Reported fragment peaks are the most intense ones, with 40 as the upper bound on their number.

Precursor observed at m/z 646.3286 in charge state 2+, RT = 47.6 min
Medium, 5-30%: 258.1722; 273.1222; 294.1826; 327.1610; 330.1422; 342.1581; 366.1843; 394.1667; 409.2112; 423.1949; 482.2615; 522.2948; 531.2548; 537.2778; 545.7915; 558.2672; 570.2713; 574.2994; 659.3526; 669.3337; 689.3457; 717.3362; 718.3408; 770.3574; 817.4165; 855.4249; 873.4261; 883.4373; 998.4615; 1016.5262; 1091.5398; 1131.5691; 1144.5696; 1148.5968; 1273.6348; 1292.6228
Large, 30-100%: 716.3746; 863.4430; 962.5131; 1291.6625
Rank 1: GSGQVFGHLDFK
Certainty: almost certain
Modified residues: none; Calculated monoisotopic mass: 1290.6357 Da; Error: +5.4 ppm; Share of listed intensity explained: 60%; Cleavages seen: 9 of 11; Organism: Homo sapiens; Observed mass: 1290.643 Da; Order not fixed by the main ion series: G1-S2, F11-K12
Interpreted peaks: int. SGQ (273.1222) | y2 (294.1826) | b4 (330.1422) | int. FGH (342.1581) | y3 (409.2112) | y4 (522.2948) | y9-NH3(2+) (537.2778) | y9(2+) (545.7915) | b6-H2O (558.2672) | y10(2+) (574.2994) | y5 (659.3526) | y6 (716.3746) | b8 (770.3574) | y7 (863.4430) | b9 (883.4373) | y8 (962.5131) | b10 (998.4615)

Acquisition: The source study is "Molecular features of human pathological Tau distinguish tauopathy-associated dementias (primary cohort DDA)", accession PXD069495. Taxon: Homo sapiens. Experimental condition: material: cerebral cortex; clinical group: chronic traumatic encephalopathy; extract: sarkosyl-insoluble fraction. Proteolysis: trypsin. Measurements were performed with timsTOF Pro as the instrument.